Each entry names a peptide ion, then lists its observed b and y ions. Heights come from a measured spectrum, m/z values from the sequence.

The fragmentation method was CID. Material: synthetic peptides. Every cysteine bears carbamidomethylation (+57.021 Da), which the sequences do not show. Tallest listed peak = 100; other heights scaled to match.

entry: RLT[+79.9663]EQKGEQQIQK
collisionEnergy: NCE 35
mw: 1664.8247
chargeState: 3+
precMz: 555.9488
mass: [226.11,258.66,270.19,275.17,322.69,354.66,387.21,388.26,415.72,447.22,451.21,479.77,511.74,516.31,543.80,575.77,580.25,608.32,639.80,644.37,696.34,698.83,708.31,755.37,760.37,773.42,830.44,836.40,958.53,1022.47]
relInt: [2,21,85,16,4,12,2,12,14,5,6,32,28,14,68,6,22,50,27,25,17,6,38,6,36,15,100,12,4,2]
annotation: ["b3 2+","y4 2+","b2","y2","y5 2+","b5 2+","y6 2+","y3","y7 2+","b7 2+","b3","y8 2+","b8 2+","y4","y9 2+","b9 2+","b4","y10 2+","b10 2+","y5","b11 2+","y11 2+","b5","y12 2+","b12 2+","y6","y7","b6","y8","b8"]

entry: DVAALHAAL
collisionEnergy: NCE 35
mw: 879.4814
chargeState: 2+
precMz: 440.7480
mass: [132.10,203.14,215.10,274.18,286.14,333.70,339.68,357.18,375.20,383.23,411.24,470.26,524.32,595.36,607.32,666.39,678.36,749.39]
relInt: [6,3,32,1,18,14,2,12,21,1,7,4,17,21,4,100,6,48]
annotation: ["y1","y2","b2","y3","b3","y7 2+","b7 2+","b4","b8 2+","y8 2+","y4","b5","y5","y6","b6","y7","b7","b8"]

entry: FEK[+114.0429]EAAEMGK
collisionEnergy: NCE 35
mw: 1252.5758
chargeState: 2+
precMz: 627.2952
mass: [204.13,277.12,303.65,335.17,360.17,368.17,460.21,464.22,489.24,519.26,525.73,535.25,554.24,606.29,648.30,719.34,735.33,790.37,919.42,977.47,1050.46,1106.51,1107.48]
relInt: [11,10,15,31,3,1,10,26,100,54,8,48,48,75,18,16,72,13,21,54,18,30,18]
annotation: ["y2","b2","y6 2+","y3","b5 2+","y7 2+","b7 2+","y4","y8 2+","b3","b8 2+","y5","b9 2+","y6","b4","b5","y7","b6","b7","y8","b8","y9","b9"]

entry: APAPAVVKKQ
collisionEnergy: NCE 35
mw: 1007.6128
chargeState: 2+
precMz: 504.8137
mass: [147.08,169.10,240.13,275.17,301.21,337.19,367.73,385.25,403.27,408.22,420.77,431.78,469.30,507.29,601.40,606.36,672.44,734.46,769.49,840.53,862.55]
relInt: [5,18,33,12,1,6,4,100,15,9,95,17,56,1,10,17,10,13,95,28,30]
annotation: ["y1","b2","b3","y2","y5 2+","b4","b8 2+","y7 2+","y3","b5","y8 2+","b9 2+","y9 2+","b6","y5","b7","y6","b8","y7","y8","b9"]

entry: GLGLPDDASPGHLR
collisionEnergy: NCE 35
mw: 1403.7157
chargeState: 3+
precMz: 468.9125
mass: [171.11,228.13,290.17,341.22,532.76,579.34,589.30,617.81]
relInt: [4,4,2,14,100,1,3,80]
annotation: ["b2","b3","y5 2+","b4","y10 2+","y5","y11 2+","y12 2+"]